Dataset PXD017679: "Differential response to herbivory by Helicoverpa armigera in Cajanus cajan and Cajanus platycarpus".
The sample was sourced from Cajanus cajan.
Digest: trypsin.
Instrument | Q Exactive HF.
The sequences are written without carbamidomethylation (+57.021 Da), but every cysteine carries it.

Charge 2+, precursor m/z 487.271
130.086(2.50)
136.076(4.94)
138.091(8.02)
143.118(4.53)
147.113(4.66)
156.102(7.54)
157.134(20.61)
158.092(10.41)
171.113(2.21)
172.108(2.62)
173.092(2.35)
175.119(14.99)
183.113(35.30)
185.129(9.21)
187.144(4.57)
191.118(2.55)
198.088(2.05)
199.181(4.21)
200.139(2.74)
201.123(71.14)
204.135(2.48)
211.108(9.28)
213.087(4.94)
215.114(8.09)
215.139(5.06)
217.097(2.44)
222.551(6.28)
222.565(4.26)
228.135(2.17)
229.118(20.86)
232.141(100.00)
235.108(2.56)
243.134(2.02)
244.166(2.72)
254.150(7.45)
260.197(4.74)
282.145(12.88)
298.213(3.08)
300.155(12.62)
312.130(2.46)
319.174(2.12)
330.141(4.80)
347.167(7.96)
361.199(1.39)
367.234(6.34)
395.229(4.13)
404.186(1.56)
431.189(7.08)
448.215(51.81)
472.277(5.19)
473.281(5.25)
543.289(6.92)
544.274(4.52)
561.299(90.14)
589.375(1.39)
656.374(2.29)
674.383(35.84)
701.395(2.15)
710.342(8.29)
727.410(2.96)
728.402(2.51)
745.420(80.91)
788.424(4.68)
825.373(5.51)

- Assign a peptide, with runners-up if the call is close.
  EVALLTDGR (near certain, 99%)

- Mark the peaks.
  143.118: int(VA-CO)
157.134: int(AL-CO)
158.092: y1-NH3
171.113: int(VA)
175.119: y1
185.129: int(AL)
187.144: int(LT-CO)
201.123: a2
211.108: b2-H2O
215.114: y2-NH3
215.139: int(LT)
229.118: b2
232.141: y2
282.145: b3-H2O
298.213: int(ALL)
300.155: b3
330.141: y3-NH3
347.167: y3
395.229: b4-H2O
431.189: y4-NH3
448.215: y4
543.289: y5-H2O
544.274: y5-NH3
561.299: y5
656.374: y6-H2O
674.383: y6
727.410: y7-H2O
745.420: y7

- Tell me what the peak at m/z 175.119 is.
  You are looking at y1 at m/z 175.119, which corresponds to the last residue (R), charge 1+.

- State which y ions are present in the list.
  y1, y2, y3, y4, y5, y6 and y7.

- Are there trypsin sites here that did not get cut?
  No missed cleavages.